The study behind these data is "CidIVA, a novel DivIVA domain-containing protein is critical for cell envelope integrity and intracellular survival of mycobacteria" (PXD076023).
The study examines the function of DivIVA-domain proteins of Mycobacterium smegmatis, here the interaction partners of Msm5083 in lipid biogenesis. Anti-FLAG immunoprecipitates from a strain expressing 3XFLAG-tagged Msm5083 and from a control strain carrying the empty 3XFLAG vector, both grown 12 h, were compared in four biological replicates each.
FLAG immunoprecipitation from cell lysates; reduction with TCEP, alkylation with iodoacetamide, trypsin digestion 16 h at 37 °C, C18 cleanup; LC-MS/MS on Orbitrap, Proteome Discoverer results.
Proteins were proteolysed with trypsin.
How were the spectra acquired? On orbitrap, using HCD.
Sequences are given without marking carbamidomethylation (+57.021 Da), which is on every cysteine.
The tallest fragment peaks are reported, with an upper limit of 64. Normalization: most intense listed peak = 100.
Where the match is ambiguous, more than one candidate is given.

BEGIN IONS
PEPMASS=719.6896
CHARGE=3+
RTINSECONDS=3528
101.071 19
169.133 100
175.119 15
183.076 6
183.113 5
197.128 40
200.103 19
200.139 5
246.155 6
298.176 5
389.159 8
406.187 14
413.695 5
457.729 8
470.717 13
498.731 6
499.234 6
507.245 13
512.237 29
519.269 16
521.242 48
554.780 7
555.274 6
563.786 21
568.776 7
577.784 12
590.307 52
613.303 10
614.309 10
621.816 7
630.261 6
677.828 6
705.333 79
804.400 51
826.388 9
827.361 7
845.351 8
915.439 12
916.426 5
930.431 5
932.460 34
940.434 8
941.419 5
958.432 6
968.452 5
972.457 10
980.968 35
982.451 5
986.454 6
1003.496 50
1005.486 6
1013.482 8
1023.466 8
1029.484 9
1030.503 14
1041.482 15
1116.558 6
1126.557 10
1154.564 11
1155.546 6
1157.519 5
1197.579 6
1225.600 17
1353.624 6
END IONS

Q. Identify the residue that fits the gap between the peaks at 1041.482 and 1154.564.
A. A gap of 113.082 fits leucine or isoleucine (L/I), residue mass 113.084.

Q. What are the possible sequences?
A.
#1 PVTCRPDNTLAQVDALCAR (99%)

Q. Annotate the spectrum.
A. [(175.119, "y1 +R"), (246.155, "y2 +A"), (406.187, "y3 +C"), (519.269, "y4 +L"), (590.307, "y5 +A"), (705.333, "y6 +D"), (804.400, "y7 +V"), (932.460, "y8 +Q"), (1003.496, "y9 +A"), (980.968, "y17++"), (1030.503, "y18++ +V"), (197.128, "b2 +PV"), (298.176, "b3 +T"), (614.309, "b5 +CR"), (826.388, "b7 +PD"), (413.695, "b7++"), (940.434, "b8 +N"), (470.717, "b8++"), (1041.482, "b9 +T"), (521.242, "b9++"), (1154.564, "b10 +L"), (577.784, "b10++"), (1225.600, "b11 +A"), (613.303, "b11++"), (389.159, "y3-NH3"), (915.439, "y8-NH3"), (457.729, "y8-H2O++"), (972.457, "y17-NH3++"), (1023.466, "b9-H2O"), (512.237, "b9-H2O++"), (568.776, "b10-H2O++"), (169.133, "a2"), (1013.482, "a9"), (200.103, "internal AQ"), (101.071, "Imm-Q")]

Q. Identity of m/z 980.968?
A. The identity of the m/z 980.968 peak is y17++: the last 17 residues (TCRPDNTLAQVDALCAR), charge 2+.

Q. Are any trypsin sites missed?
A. No missed cleavages.

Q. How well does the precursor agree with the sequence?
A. Calc. m/z 719.6895, error +0.1 ppm.